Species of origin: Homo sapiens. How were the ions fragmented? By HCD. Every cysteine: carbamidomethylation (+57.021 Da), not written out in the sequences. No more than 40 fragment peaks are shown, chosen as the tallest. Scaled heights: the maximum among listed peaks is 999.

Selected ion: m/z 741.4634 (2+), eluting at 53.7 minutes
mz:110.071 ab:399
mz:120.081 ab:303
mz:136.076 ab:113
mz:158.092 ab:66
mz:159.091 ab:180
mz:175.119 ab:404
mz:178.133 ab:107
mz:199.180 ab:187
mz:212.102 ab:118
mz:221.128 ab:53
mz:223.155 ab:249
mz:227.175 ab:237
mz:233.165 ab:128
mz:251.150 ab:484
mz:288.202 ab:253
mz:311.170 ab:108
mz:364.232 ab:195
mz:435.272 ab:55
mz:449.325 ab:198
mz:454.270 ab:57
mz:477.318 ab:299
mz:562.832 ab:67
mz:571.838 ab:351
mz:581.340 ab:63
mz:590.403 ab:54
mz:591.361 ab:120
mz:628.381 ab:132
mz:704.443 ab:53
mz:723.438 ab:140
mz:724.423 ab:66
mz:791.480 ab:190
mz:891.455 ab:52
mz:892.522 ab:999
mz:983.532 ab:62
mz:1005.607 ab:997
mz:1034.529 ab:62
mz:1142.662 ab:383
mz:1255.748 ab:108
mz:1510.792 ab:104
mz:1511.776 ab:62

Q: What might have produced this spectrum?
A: ILLHLTSLGVLFR
Reliability: 0.99
Other contenders: none in contention

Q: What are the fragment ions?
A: y8+ 892.522, y9+ 1005.607, int LH 251.150, y1+ 175.119, immonium H 110.071, y10+ 1142.662, y10++ 571.838, immonium F 120.081, b4+ 477.318, int LH-CO 223.155, b2+ 227.175, a4+ 449.325, int LLH 364.232, y7+ 791.480, a2+ 199.180, y11++ 628.381, y5+ 591.361, y11+ 1255.748, y10-H2O++ 562.832, y1-NH3+ 158.092, y3+ 435.272, b5+ 590.403, y6+ 704.443

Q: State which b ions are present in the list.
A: b2, b4 and b5.

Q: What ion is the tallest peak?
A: At m/z 892.522 the ion is y8+, which denotes the last 8 residues (TSLGVLFR), charge 1+.

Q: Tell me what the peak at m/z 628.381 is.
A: That's y11++ at m/z 628.381, in other words the last 11 residues (LHLTSLGVLFR), charge 2+.

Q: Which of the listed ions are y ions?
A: y1, y3, y5, y6, y7, y8, y9, y10 and y11.